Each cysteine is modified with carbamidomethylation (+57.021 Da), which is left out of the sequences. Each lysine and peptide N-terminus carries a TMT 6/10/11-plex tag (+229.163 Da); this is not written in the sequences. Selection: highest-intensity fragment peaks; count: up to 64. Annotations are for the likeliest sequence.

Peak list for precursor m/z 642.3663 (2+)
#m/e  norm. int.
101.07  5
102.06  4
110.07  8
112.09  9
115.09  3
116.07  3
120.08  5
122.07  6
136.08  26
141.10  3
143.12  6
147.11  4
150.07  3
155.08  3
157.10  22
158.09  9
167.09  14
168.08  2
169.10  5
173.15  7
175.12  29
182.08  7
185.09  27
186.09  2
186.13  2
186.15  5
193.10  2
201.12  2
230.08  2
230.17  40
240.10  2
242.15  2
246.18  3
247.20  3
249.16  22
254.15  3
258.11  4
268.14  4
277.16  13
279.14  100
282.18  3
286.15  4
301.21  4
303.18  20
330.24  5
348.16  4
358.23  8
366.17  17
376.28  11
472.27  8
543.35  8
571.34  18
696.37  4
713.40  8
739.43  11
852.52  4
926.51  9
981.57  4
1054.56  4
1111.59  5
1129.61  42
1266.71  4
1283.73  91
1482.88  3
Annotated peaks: 175.12 is y1 +R, 303.18 is y2 +Q, 713.40 is y6, 926.51 is y9 +GGV, 358.23 is b1 +Q, 472.27 is b3 +GG, 571.34 is b4 +V, 739.43 is b6 +PA, 852.52 is b7 +I, 981.57 is b8 +E, 158.09 is y1-NH3, 286.15 is y2-NH3, 696.37 is y6-NH3, 330.24 is a1, 543.35 is a4, 1283.73 is precursor, 101.07 is Q immonium, 102.06 is E immonium, 112.09 is R-NH3 immonium, 230.17 is whole tag
Candidate: QGGVPAIEQR
Chance of being right: 99%
Chemical formula: C52[13C]4H95N16[15N]O17
Mass error: -1.2 ppm
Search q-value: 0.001
Protein match: Phosphoserine aminotransferase (serC, Q0KDI3)
Observed mass: 1282.718 Da

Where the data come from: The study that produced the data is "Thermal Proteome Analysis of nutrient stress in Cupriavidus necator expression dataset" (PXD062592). Organism(s): Cupriavidus necator H16. Recorded for this sample: strain: H16; material: cells. Proteolysis: trypsin. The instrument was Q Exactive. Fragment peaks have been charge-reduced to 1+ wherever their charge could be determined.